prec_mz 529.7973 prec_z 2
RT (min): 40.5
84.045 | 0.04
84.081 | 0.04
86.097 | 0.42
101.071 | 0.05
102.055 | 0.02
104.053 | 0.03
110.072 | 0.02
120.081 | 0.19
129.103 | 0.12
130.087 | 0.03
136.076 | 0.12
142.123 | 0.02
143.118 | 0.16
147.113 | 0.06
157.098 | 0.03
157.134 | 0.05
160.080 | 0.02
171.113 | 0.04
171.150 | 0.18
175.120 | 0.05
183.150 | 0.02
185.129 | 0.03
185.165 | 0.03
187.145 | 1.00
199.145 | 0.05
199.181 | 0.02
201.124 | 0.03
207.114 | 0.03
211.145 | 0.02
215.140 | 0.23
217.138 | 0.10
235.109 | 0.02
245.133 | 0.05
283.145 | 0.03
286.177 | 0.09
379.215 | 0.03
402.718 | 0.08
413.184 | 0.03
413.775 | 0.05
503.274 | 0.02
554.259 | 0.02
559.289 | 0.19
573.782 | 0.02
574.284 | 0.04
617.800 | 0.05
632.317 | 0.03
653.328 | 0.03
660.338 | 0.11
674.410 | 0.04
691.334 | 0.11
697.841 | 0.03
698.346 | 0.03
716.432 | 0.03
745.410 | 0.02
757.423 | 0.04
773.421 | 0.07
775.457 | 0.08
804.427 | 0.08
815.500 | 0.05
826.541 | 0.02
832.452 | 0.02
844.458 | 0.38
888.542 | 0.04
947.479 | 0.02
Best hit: TIAITPWEK
Est. probability: 99%
Modifications: none | Theoretical neutral mass: 1057.5808 Da | Precursor error: -0.7 ppm | Matched intensity: 56% | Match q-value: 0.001 | Measured neutral mass: 1057.580 Da | Residues whose order the peaks leave open: T1-I2, P6-E8
Peak annotations: 187.145 (a2) | 86.097 (L/I immonium) | 844.458 (y7) | 215.140 (b2) | 559.289 (y4) | 129.103 (y1-H2O) | 660.338 (y5) | 286.177 (b3) | 773.421 (y6) | 147.113 (y1) | 157.134 (int(IA-CO)) | 84.081 (K-NH3 immonium) | 84.045 (E-H2O immonium) | 185.129 (int(IA)) | 413.184 (int(PWE)) | 130.087 (y1-NH3) | 102.055 (E immonium)

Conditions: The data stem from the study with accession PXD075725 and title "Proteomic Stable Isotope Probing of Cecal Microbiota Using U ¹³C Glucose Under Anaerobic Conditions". Recorded for this sample: organism: mouse cecal microbiota; treatment: 100% U-13C glucose labelling; medium: deoxygenated M9 medium with 0.3 g/L sodium thioglycolate; setting: anaerobic incubation. Cleavage enzyme: trypsin. For these measurements the instrument was Orbitrap Fusion Lumos and fragmentation was done by HCD.